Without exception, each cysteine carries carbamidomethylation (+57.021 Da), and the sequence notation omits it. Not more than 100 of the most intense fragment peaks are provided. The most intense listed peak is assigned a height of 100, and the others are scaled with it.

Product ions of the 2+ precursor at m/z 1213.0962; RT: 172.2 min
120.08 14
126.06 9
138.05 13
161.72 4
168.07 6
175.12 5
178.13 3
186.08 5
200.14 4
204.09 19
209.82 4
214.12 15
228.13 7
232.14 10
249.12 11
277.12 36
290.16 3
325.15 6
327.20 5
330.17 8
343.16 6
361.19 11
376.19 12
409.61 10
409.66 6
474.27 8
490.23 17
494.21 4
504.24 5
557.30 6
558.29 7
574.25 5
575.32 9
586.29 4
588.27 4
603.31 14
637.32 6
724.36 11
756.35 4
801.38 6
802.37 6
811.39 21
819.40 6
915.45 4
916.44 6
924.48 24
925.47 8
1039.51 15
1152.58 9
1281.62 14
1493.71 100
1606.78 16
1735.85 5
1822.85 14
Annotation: imm. F (120.08) | y1 (175.12) | internal-NI-CO (200.14) | internal-VN (214.12) | internal-NI (228.13) | y2 (232.14) | a2 (249.12) | b2 (277.12) | internal-EVN-H2O (325.15) | internal-VNI (327.20) | internal-ISE (330.17) | internal-EVN (343.16) | y3 (361.19) | b3 (376.19) | y4 (474.27) | b4 (490.23) | b5-NH3 (586.29) | b5 (603.31) | y5 (637.32) | y6 (724.36) | b7-H2O (801.38) | b7-NH3 (802.37) | y7 (811.39) | b7 (819.40) | b8-NH3 (915.45) | y8 (924.48) | y9 (1039.51) | y10 (1152.58) | y11 (1281.62) | y13 (1493.71) | y14 (1606.78) | y15 (1735.85) | y16 (1822.85)
Proposed sequence: FEVNISELPDEIDISSYIEGR
Estimated confidence: 99%
Modified residues: none
Formula: C107H165N25O39
Error: +3.4 ppm
Matched intensity: 76%
Bonds covered: 18 of 20
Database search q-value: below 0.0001
Observed mass: 2424.178 Da

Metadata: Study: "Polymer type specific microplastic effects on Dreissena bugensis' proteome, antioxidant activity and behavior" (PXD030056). This sample is of Dreissena rostriformis bugensis origin. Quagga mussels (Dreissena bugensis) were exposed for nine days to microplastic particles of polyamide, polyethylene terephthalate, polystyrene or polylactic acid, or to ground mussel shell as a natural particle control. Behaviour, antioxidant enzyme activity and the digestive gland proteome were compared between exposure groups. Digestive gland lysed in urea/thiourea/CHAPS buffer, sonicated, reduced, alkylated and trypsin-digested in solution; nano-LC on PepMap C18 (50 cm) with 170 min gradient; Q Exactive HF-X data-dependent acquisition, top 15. The sample: material: digestive gland. The protein sample was treated with trypsin for digestion. MS/MS acquired on Q Exactive HF-X.